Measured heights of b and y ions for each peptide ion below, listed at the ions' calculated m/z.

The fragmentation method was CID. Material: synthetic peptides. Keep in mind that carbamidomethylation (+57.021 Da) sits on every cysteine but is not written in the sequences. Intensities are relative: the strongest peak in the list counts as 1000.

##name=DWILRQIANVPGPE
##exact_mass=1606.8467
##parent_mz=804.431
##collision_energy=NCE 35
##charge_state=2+
m/z                relative abundance Ion
========================================================
245.113            70                 y2
302.114            30                 b2
399.187            720                y4
415.198            20                 b3
498.256            130                y5
498.785            30                 b8^2
605.341            20                 b10^2
612.299            40                 y6
653.867            30                 b11^2
682.378            50                 b12^2
683.336            100                y7
684.383            50                 b5
730.904            140                b13^2
796.420            20                 y8
812.441            20                 b6
924.479            20                 y9
925.525            160                b7
996.562            120                b8
1080.580           20                 y10
1110.605           200                b9
1193.664           80                 y11
1209.674           1000               b10
1363.748           40                 b12
//

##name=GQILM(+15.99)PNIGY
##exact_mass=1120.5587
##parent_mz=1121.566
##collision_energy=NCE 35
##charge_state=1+
m/z                relative abundance Ion
========================================================
352.187            10                 y3
559.291            180                b5
563.282            1000               y5
710.318            210                y6
770.387            80                 b7
823.402            130                y7
883.471            750                b8
936.486            70                 y8
940.492            490                b9
//

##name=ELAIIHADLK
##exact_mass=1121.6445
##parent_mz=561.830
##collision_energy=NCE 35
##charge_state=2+
m/z                relative abundance Ion
========================================================
243.134            120                b2
260.197            920                y2
314.171            170                b3
348.706            30                 y6^2
375.224            60                 y3
405.248            60                 y7^2
427.255            130                b4
440.766            360                y8^2
446.261            150                y4
497.308            90                 y9^2
540.339            60                 b5
583.320            460                y5
677.398            90                 b6
696.404            830                y6
748.435            50                 b7
809.488            270                y7
863.462            1000               b8
880.525            360                y8
976.546            80                 b9
//

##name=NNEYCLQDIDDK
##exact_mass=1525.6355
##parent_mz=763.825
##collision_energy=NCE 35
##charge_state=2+
m/z                relative abundance Ion
========================================================
229.093            80                 b2
262.140            90                 y2
358.136            330                b3
377.167            310                y3
490.251            180                y4
503.729            50                 y8^2
521.199            170                b4
585.261            60                 y9^2
605.278            480                y5
649.782            50                 y10^2
681.230            80                 b5
706.804            120                y11^2
733.336            360                y6
794.314            110                b6
846.420            360                y7
922.372            210                b7
1006.451           730                y8
1037.399           130                b8
1150.483           240                b9
1169.514           1000               y9
1265.510           120                b10
1298.557           340                y10
1380.537           50                 b11
//

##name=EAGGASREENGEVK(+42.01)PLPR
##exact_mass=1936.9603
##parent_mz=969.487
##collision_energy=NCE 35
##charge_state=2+
m/z                relative abundance Ion
========================================================
482.309            210                y4
594.250            10                 b12^2
629.300            30                 b7
643.784            10                 b13^2
652.414            170                y5
728.837            20                 b14^2
733.392            50                 y12^2
751.482            380                y6
758.343            60                 b8
776.908            20                 y13^2
777.363            30                 b15^2
812.426            60                 y14^2
833.905            20                 b16^2
840.937            140                y15^2
869.448            150                y16^2
880.525            50                 y7
887.385            160                b9
904.966            1000               y17^2
937.547            430                y8
1001.428           60                 b10
1051.589           290                y9
1058.450           60                 b11
1180.632           170                y10
1187.492           240                b12
1286.561           100                b13
1309.675           190                y11
1456.666           250                b14
1666.803           120                b16
1763.856           40                 b17
//

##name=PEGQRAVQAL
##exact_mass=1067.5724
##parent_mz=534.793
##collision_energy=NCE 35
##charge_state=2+
m/z                relative abundance Ion
========================================================
203.139            50                 y2
227.103            110                b2
284.124            40                 b3
320.164            20                 b6^2
331.198            80                 y3
369.698            120                b7^2
412.183            250                b4
430.266            20                 y4
433.728            740                b8^2
469.246            1000               b9^2
501.303            10                 y5
568.284            70                 b5
639.321            90                 b6
657.404            40                 y6
738.389            480                b7
785.463            10                 y7
842.484            260                y8
866.448            160                b8
937.485            30                 b9
971.527            50                 y9
//

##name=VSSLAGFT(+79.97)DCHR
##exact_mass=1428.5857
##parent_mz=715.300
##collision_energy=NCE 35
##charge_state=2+
m/z                relative abundance Ion
========================================================
274.140            60                 b3
312.178            120                y2
387.224            30                 b4
458.261            250                b5
472.209            410                y3
486.673            90                 y7^2
515.282            70                 b6
522.192            250                y8^2
578.734            270                y9^2
587.235            530                y4
622.250            1000               y10^2
628.244            120                b11^2
662.351            160                b7
665.766            810                y11^2
768.249            280                y5
843.365            30                 b8
915.318            140                y6
958.392            70                 b9
972.339            980                y7
1043.376           470                y8
1118.422           20                 b10
1156.461           20                 y9
1243.493           30                 y10
1255.481           70                 b11
//

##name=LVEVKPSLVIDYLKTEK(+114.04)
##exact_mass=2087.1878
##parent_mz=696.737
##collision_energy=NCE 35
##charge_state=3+
m/z                relative abundance Ion
========================================================
213.160            45                 b2
246.127            30                 y3^2
261.156            212                y1
285.186            30                 b5^2
310.174            91                 y4^2
333.713            30                 b6^2
342.202            121                b3
377.229            61                 b7^2
390.198            61                 y2
433.771            76                 b8^2
441.271            151                b4
448.248            61                 y6^2
483.305            106                b9^2
491.246            273                y3
505.761            182                y7^2
539.847            273                b10^2
562.303            258                y8^2
569.366            106                b5
597.361            364                b11^2
611.838            151                y9^2
619.341            530                y4
666.419            121                b6
668.380            1000               y10^2
711.896            121                y11^2
732.425            515                y5
735.434            197                b13^2
753.451            348                b7
760.422            151                y12^2
799.482            197                b14^2
824.469            212                y13^2
850.006            182                b15^2
866.535            318                b8
874.004            333                y14^2
895.488            333                y6
914.527            409                b16^2
938.525            409                y15^2
965.603            545                b9
988.059            242                y16^2
1010.515           364                y7
1078.687           91                 b10
1123.599           106                y8
1193.714           151                b11
1469.861           30                 b13
//

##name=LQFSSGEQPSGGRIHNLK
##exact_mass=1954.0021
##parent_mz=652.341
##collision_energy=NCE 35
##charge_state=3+
m/z                relative abundance Ion
========================================================
242.150            70                 b2
389.218            20                 b3
539.809            30                 y10^2
603.839            20                 y11^2
620.304            20                 b6
696.871            70                 y13^2
740.387            80                 y14^2
783.903            210                y15^2
848.414            50                 b16^2
857.437            1000               y16^2
877.405            10                 b8
921.466            10                 y17^2
//

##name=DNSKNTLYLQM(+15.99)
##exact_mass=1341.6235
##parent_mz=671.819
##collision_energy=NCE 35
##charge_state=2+
m/z                relative abundance Ion
========================================================
230.077            30                 b2
294.112            220                y2
317.109            10                 b3
330.651            20                 b6^2
387.193            10                 b7^2
407.196            460                y3
445.204            50                 b4
468.725            30                 b8^2
525.267            80                 b9^2
557.284            100                y9^2
559.247            100                b5
570.259            980                y4
589.296            180                b10^2
614.306            90                 y10^2
660.295            250                b6
683.343            90                 y5
773.379            1000               b7
784.391            90                 y6
898.434            110                y7
936.442            770                b8
1026.529           30                 y8
1049.526           510                b9
1113.561           60                 y9
1177.585           310                b10
//

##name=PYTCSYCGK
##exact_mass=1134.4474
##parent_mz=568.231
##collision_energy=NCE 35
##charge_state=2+
m/z                relative abundance Ion
========================================================
204.134            15                 y2
261.123            200                b2
362.171            92                 b3
364.165            46                 y3
438.173            15                 y7^2
519.705            46                 y8^2
522.202            31                 b4
527.228            46                 y4
614.260            108                y5
774.291            200                y6
875.339            1000               y7
932.328            15                 b7
1038.402           154                y8
//

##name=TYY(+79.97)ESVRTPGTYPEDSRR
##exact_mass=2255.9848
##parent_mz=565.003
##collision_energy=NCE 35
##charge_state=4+
m/z                relative abundance Ion
========================================================
209.630            30                 y3^2
265.118            30                 b2
380.191            20                 y6^2
478.908            40                 y12^3
490.200            40                 b7^2
508.148            20                 b3
511.930            20                 y13^3
533.279            20                 y4
540.724            90                 b8^2
583.955            70                 y15^3
589.283            40                 y10^2
639.807            20                 y11^2
664.965            1000               y16^3
668.284            10                 b11^2
719.320            170                y17^3
//